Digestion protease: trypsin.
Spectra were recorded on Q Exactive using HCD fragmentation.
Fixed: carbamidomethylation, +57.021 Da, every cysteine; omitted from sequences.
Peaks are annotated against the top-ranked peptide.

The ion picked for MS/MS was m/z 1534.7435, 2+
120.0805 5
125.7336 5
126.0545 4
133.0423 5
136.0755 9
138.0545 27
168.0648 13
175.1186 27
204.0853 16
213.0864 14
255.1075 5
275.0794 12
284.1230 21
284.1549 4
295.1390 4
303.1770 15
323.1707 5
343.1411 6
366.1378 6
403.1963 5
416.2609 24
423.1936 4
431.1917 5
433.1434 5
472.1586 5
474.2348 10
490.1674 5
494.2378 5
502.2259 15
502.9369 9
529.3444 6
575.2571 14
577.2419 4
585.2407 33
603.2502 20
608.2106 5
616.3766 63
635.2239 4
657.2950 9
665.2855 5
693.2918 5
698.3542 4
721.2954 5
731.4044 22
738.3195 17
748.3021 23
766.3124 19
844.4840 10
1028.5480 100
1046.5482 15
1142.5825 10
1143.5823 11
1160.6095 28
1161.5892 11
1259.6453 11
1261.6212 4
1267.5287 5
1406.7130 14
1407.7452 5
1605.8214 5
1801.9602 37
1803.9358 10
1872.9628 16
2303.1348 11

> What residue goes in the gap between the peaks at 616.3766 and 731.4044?
Observed 115.0278, residue mass 115.0269, matched to aspartate (D).

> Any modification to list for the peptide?
Yes, the peptide has oxidation on W21.

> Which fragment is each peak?
175.1186,y1
303.1770,y2
416.2609,y3
529.3444,y4
616.3766,y5
731.4044,y6
844.4840,y7
1046.5482,y8
1160.6095,y9
1259.6453,y10
1406.7130,y11
1605.8214,y13
1801.9602,y15
1872.9628,y16
2303.1348,y20
275.0794,b3
433.1434,b5
490.1674,b6
603.2502,b7
766.3124,b8
1267.5287,b13
1028.5480,y8-H2O
1142.5825,y9-H2O
1143.5823,y9-NH3
472.1586,b6-H2O
585.2407,b7-H2O
748.3021,b8-H2O
575.2571,a7
738.3195,a8
213.0864,internal PD
284.1230,internal PDA
431.1917,internal W[Oxidation]ID
502.2259,internal PDAFA
120.0805,immonium F
133.0423,immonium C(cam)
136.0755,immonium Y

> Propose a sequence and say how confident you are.
GGCASGLYPDAFAPVAQFVNW[Oxidation]IDSIIQR
Confidence: 90%
Could also be: none close

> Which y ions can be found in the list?
y1, y2, y3, y4, y5, y6, y7, y8, y9, y10, y11, y13, y15, y16 and y20.

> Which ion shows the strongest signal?
That peak, m/z 1028.5480, is y8-H2O: the last 8 residues (WIDSIIQR), charge 1+ after loss of water.

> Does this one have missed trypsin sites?
None present.

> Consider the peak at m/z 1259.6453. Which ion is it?
The ion y10 accounts for m/z 1259.6453: the last 10 residues (VNWIDSIIQR), charge 1+.